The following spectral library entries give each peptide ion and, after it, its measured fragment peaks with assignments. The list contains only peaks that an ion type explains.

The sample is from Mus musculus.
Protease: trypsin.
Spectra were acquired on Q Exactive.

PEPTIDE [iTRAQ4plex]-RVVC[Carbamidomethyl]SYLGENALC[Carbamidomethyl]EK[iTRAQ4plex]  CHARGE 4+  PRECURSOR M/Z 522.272
102.055[10] "immonium E"
133.043[9] "immonium C(cam)"
136.076[21] "immonium Y"
145.108[13] "tag ion"
187.072[13] "int GE"
226.082[6] "int EN-18"
244.093[6] "int EN"
290.647[7] "y3(2+)"
291.215[66] "y1"
301.114[14] "int GEN"
373.709[14] "b5(2+)"
402.247[21] "y2-18"
420.257[34] "y2"
446.235[10] "b6-18(2+)"
455.240[37] "b6(2+)"
511.782[24] "b7(2+)"
540.293[39] "b8(2+)"
563.261[7] "y3-17"
580.289[100] "y3"
604.815[45] "b9(2+)"
653.325[5] "b10-17(2+)"
661.836[42] "b10(2+)"
693.373[17] "y4"
697.356[14] "b11(2+)"
728.397[8] "b5-18"
746.412[15] "b5"
881.480[15] "a6"
909.474[42] "b6"
994.563[11] "a7"
1022.557[19] "b7"
1079.579[16] "b8"
1208.622[15] "b9"
ID confidence: 0.99